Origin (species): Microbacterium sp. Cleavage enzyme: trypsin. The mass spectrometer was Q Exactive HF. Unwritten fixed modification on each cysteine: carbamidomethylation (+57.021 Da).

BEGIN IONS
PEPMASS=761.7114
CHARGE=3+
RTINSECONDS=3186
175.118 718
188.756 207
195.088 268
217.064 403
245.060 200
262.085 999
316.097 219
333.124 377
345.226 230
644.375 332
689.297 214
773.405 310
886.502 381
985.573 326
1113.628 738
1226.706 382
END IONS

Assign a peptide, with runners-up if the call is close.
  M(+15.99)NAEYSAHHLQVLEGLEAVR (prob. 99%)

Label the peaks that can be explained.
175.118 (y1), 245.060 (b2-NH3), 262.085 (b2), 316.097 (b3-NH3), 333.124 (b3), 345.226 (y3), 644.375 (y6), 773.405 (y7), 886.502 (y8), 985.573 (y9), 1113.628 (y10), 1226.706 (y11)